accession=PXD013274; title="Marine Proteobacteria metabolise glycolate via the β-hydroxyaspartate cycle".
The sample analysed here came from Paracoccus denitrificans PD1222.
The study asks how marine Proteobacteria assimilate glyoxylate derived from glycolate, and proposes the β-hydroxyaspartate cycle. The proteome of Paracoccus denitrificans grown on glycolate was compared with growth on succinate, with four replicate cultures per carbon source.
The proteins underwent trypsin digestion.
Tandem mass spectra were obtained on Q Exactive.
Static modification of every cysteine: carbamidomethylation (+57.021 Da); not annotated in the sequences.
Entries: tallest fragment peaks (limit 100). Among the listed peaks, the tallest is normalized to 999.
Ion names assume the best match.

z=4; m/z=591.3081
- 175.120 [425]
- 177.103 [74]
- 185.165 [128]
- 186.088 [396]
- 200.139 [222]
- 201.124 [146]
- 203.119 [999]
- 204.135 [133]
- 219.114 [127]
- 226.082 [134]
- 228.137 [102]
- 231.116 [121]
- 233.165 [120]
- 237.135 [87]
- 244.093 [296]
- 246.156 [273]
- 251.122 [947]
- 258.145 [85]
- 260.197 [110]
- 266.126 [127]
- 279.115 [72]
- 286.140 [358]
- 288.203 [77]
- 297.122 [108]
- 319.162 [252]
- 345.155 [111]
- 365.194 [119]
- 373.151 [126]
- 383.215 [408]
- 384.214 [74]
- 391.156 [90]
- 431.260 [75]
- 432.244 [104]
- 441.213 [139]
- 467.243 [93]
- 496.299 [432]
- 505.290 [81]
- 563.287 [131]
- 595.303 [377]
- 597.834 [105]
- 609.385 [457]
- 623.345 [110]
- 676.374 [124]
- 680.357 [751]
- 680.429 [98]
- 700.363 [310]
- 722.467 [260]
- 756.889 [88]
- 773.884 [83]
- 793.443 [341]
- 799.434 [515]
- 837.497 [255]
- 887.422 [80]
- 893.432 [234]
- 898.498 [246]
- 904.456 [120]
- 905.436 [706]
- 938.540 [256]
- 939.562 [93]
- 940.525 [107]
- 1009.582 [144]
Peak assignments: a2 at 203.119, y5 at 609.385, y4 at 496.299, y1 at 175.120, y3 at 383.215, b5 at 595.303, y2 at 246.156, y6 at 722.467, y8 at 938.540, y7 at 837.497, b9 at 893.432, y9 at 1009.582, b2 at 231.116, internal-VHQ at 365.194, y11++ at 597.834, b4 at 467.243, y9++ at 505.290
Proposed peptides:
1) VMVHQPSGGFQGQATDILIHAR (confidence 0.99)
Modifications: none
Calculated mass: 2361.2012 Da
Mass error: +0.9 ppm
Intensity explained: 37%
Organism: Paracoccus denitrificans
Precursor neutral mass: 2361.203 Da